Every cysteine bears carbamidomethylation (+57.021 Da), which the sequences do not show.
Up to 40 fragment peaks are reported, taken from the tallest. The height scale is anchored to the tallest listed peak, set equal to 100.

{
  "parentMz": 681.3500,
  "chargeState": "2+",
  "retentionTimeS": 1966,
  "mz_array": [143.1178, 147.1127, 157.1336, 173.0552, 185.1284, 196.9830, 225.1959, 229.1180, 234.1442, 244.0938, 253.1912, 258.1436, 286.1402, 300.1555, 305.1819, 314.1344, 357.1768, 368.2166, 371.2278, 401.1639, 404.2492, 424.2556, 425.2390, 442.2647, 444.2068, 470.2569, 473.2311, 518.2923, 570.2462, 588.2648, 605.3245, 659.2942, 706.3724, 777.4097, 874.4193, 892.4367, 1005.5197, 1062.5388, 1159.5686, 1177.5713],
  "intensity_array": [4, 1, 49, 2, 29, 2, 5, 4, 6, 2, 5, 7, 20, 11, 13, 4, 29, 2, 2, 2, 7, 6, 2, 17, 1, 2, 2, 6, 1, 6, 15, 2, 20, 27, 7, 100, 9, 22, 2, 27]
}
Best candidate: ALDGIDATSNVASK
Posterior probability: 0.99
Mods: none; Chemical formula: C56H96N16O23; Calculated mass: 1360.6834 Da; Error: +1.5 ppm; Explained intensity: 91%; Bond coverage: 12 of 13; Source protein: LEA domain protein (SMACR_05938, A0A8S8ZK75); Protein's organism: Sordaria macrospora; Precursor neutral mass: 1360.685 Da; Stretches of unproven order: A1-L2
Fragment annotation:
147.1127 y1
157.1336 a2
173.0552 int DG
185.1284 b2
229.1180 int LD
234.1442 y2
258.1436 int VAS
286.1402 int LDG
300.1555 b3
305.1819 y3
357.1768 b4
401.1639 int DGID
404.2492 y4
442.2647 a5
470.2569 b5
518.2923 y5
605.3245 y6
706.3724 y7
777.4097 y8
874.4193 y9-H2O
892.4367 y9
1005.5197 y10
1062.5388 y11
1159.5686 y12-H2O
1177.5713 y12

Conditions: The biological material was derived from Sordaria macrospora. Conditions of this sample: strain: R19027 (wild type); genotype: wild type; genome: PRJNA391581; material: mycelium; time: 7 days; medium: BMM liquid medium; method: trypsin digestion, pH 8. Proteolysis: trypsin.